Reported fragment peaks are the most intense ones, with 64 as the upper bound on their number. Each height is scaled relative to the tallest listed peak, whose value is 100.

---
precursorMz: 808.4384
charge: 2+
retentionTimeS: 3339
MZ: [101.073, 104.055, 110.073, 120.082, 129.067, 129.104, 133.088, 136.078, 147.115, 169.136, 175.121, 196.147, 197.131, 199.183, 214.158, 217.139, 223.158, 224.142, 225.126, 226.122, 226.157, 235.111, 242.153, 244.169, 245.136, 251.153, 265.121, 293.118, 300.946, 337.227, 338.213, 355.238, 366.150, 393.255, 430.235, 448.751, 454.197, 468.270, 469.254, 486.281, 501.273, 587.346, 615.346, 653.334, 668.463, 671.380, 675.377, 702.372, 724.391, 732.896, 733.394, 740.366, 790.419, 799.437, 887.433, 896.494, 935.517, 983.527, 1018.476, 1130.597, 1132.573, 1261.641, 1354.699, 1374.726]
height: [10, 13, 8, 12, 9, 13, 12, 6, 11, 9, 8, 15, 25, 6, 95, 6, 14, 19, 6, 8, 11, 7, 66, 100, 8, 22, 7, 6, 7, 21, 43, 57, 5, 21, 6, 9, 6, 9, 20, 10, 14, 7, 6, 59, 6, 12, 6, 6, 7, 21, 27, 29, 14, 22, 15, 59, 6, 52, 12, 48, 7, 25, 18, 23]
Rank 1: QILMFSPQGLAADPK
Certainty: high
Intensity explained: 68%
Cleavages seen: 11 of 14
Fragment ions: 147.115 -> y1, 244.169 -> y2, 430.235 -> y4, 501.273 -> y5, 671.380 -> y7, 799.437 -> y8, 896.494 -> y9, 448.751 -> y9++, 983.527 -> y10, 1130.597 -> y11, 1261.641 -> y12, 1374.726 -> y13, 242.153 -> b2, 355.238 -> b3, 486.281 -> b4, 129.104 -> y1-H2O, 226.157 -> y2-H2O, 224.142 -> b2-H2O, 225.126 -> b2-NH3, 337.227 -> b3-H2O, 338.213 -> b3-NH3, 468.270 -> b4-H2O, 469.254 -> b4-NH3, 615.346 -> b5-H2O, 702.372 -> b6-H2O, 1354.699 -> b13-H2O, 101.073 -> a1, 214.158 -> a2, 217.139 -> int(LM-CO), 226.122 -> int(PQ), 235.111 -> int(FS), 245.136 -> int(LM), 366.150 -> int(MFS), 104.055 -> imm. M, 120.082 -> imm. F

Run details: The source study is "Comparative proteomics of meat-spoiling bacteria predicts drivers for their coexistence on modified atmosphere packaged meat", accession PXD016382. Conditions of this sample: material: bacterial cells; medium: meat simulation medium; time: exponential growth phase. Proteins were subjected to digestion with trypsin. Spectra from Q Exactive HF-X, fragmentation method HCD.